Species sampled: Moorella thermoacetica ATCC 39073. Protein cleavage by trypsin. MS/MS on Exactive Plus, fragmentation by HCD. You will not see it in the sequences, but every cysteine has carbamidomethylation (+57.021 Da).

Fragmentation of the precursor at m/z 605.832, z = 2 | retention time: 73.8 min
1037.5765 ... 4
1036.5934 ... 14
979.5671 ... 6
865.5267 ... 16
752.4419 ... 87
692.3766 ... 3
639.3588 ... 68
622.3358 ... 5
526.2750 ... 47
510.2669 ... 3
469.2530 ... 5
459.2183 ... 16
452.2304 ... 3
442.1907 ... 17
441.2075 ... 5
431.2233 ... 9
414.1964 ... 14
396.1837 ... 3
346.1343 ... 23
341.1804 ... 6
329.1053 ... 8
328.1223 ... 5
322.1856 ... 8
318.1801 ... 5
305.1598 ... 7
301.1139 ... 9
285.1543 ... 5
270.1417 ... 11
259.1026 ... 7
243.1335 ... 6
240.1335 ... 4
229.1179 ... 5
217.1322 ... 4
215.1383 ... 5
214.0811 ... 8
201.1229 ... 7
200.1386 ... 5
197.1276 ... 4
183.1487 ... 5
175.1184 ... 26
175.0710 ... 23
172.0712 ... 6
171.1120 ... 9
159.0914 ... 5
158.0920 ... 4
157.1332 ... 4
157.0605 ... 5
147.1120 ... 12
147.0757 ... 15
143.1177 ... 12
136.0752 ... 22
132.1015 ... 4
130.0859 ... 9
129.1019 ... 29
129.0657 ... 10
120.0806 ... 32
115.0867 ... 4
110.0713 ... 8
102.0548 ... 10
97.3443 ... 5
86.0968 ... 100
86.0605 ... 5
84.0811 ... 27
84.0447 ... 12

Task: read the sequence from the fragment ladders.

Precursor record: m/z 605.832 | charge 2+ | neutral mass 1209.649 Da.

y ions, from the C-terminus, starting at water plus a proton (19.018):
y1 175.1184: +156.1006 = R
y2 322.1856: +147.0672 = F
y3 469.2530: +147.0674 = F
y4 526.2750: +57.0220 = G
y5 639.3588: +113.0838 = L/I
y6 752.4419: +113.0831 = L/I
y7 865.5267: +113.0848 = L/I
y8 979.5671: +114.0404 = N
y9 1036.5934: +57.0263 = G
Step from the last y ion to MH+: 174.06 = a gap consistent with S + S

The b ladder begins at 1.007 (a proton) and is read from the N-terminus:
b2 175.0710: +174.0637 = a gap consistent with S + S
b4 346.1343: +171.0633 = a gap, perhaps G + N
b5 459.2183: +113.0840 = L/I

That gives [174.0637 Da]GNLLLGFFR; these steps do not settle the rest. Any L could be I.

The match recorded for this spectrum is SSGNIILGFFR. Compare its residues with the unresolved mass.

174.0637 = SS (calculated 174.064)
Calculated mass 1209.651 Da; observed 1209.649 Da.

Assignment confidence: near certain
Marked peaks: 86.10 is immonium L/I, 120.08 is immonium F, 143.12 is internal LG-CO, 147.08 is a2, 157.06 is b2-H2O, 158.09 is y1-NH3, 171.11 is internal LG, 172.07 is internal GN, 175.07 is b2, 175.12 is y1, 214.08 is b3-H2O, 259.10 is internal SGN, 285.15 is internal GNI, 305.16 is y2-NH3, 318.18 is internal LGF, 322.19 is y2, 328.12 is b4-H2O, 329.11 is b4-NH3, 346.13 is b4, 431.22 is a5, 441.21 is b5-H2O, 442.19 is b5-NH3, 452.23 is y3-NH3, 459.22 is b5, 469.25 is y3, 526.28 is y4, 622.34 is y5-NH3, 639.36 is y5, 752.44 is y6, 865.53 is y7, 979.57 is y8, 1036.59 is y9